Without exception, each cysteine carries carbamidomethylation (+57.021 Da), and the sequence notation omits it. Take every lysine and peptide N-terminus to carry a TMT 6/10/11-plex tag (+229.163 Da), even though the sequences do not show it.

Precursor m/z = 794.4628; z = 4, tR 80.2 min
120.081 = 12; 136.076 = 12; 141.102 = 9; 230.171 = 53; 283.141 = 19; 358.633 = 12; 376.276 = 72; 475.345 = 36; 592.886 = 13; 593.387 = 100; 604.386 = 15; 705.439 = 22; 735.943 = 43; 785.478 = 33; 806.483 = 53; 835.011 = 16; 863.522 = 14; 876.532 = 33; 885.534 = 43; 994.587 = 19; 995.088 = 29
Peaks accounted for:
  120.081 F immonium
  230.171 whole tag
  283.141 internal PAN
  376.276 y(1)
  475.345 y(2)
  593.387 b(7) 2+
  604.386 y(3)
  705.439 y(4)
  735.943 b(10) 2+
  785.478 b(11) 2+
  806.483 y(5)
  835.011 b(12) 2+
  876.532 b(13)-H2O 2+
  885.534 b(13) 2+
  994.587 b(15) 2+
  995.088 b(15) 2+ isotope
Proposed peptide: VETGVLKPGMVVTFAPANVTTEVK
Chance of being right: 0.90
Runners-up: -
Monoisotopic mass: 3173.8342 Da
Share of listed intensity explained: 91%
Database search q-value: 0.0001
Protein match: Elongation factor 1-alpha (eef1a, Q92005)
Location: 267-290
Residues whose order the peaks leave open: V1-K7, P8-M10, F14-A15, P16-V19

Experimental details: Sample: Danio rerio. The sample: material: liver; time: 21 days exposure. Cleaved with trypsin. For these measurements the instrument was Q Exactive.